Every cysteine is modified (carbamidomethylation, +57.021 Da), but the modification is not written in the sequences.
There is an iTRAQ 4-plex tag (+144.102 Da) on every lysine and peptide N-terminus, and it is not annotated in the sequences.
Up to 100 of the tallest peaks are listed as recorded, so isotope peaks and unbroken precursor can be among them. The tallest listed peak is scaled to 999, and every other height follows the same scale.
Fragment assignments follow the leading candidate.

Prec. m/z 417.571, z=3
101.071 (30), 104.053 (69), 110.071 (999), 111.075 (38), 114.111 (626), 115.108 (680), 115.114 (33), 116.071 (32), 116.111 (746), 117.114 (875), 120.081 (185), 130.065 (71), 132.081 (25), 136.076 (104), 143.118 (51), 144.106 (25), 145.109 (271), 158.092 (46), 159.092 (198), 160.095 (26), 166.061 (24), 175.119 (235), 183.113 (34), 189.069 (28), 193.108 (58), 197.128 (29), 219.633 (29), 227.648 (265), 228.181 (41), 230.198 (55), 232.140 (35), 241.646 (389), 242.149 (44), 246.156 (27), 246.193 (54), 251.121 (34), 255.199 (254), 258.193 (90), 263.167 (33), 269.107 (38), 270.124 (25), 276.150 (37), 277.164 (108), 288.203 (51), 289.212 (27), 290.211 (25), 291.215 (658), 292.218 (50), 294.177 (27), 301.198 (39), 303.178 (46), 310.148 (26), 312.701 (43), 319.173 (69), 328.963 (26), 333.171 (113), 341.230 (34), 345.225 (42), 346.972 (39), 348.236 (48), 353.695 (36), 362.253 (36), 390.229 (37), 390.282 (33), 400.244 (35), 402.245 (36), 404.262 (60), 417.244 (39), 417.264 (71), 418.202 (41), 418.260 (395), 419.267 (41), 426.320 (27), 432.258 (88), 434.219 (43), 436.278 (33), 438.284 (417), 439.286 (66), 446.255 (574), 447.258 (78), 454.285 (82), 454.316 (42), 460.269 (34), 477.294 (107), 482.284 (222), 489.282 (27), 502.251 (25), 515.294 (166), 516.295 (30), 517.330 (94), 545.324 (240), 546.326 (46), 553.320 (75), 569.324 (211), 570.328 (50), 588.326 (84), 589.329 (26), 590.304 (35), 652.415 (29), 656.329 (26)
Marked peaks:
- y1 +K, 291.215
- y2 +F, 438.284
- y3 +M, 569.324
- y4++ +H, 353.695
- b1 +M, 276.150
- b2 +G, 333.171
- b3 +L, 446.255
- b4 +V, 545.324
- a4, 517.330
- int HM, 269.107
- immonium M, 104.053
- immonium H, 110.071
- immonium F, 120.081
- tag ion, 145.109
- tag reporter, 114.111
- tag reporter, 115.108
- tag reporter, 115.114
- tag reporter, 116.111
- tag reporter, 117.114
- immonium H 13C, 111.075
- y1 13C, 292.218
- y2 13C, 439.286
- b3 13C, 447.258
- b4 13C, 546.326
- y3 13C, 570.328
Candidate: MGLVHMFK [0.99]
Calculated monoisotopic mass: 1249.6919 Da | Share of listed intensity explained: 59% | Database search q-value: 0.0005 | Protein: Mitochondrial adenyl nucleotide antiporter SLC25A24 (Slc25a54, B1AUS6) | Residues: 232-239

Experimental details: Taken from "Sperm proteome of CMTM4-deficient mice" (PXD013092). The analysed material came from Mus musculus. Recorded for this sample: material: sperm; itraq mix: Cmtm4 knockout and wild type. The proteins were cleaved with trypsin. The spectra were recorded on Q Exactive.